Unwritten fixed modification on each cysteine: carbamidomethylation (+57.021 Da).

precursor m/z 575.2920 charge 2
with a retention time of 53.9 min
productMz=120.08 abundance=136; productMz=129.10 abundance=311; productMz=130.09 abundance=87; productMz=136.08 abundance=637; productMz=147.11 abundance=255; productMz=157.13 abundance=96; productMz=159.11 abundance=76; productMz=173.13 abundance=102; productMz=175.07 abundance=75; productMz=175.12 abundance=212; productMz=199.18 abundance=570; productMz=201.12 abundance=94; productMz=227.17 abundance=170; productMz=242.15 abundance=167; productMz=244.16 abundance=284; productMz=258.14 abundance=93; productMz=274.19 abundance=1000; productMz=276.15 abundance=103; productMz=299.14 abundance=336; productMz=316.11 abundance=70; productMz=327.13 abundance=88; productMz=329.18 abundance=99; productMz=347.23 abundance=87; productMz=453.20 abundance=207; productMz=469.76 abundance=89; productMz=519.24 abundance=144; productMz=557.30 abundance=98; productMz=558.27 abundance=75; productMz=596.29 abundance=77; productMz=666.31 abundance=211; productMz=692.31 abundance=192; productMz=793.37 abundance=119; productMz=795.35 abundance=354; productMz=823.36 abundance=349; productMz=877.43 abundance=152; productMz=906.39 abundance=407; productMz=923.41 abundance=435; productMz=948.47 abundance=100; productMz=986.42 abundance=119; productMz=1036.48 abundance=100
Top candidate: LLQEFNEEK
Estimated confidence: almost certain, 99%
Molecular formula: C51H80N12O18 | Calculated monoisotopic mass: 1148.5714 Da | Mass error: -1.7 ppm | Explained intensity: 43% | Protein: Protein zwilch (Zwilch, A0A8C2MFH8) | Species: Cricetulus griseus | Order not shown by the fragments: N6-E7
Annotated peaks: 120.08 (imm(F)), 129.10 (y1-18), 130.09 (y1-17), 147.11 (y1), 199.18 (a2), 227.17 (b2), 258.14 (y2-18), 276.15 (y2), 453.20 (y7-18^2), 519.24 (y4), 666.31 (y5), 795.35 (y6), 906.39 (y7-17), 923.41 (y7), 1036.48 (y8)

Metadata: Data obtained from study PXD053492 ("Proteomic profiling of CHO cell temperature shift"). This one is from Cricetulus griseus. Sample conditions: strain: CHO-K1 (monoclonal antibody producing); material: cells; medium: SFM-II; treatment: temperature shift to 31 °C. Proteins were proteolysed with trypsin. The measurements used Orbitrap Eclipse as the mass spectrometer and HCD for fragmentation.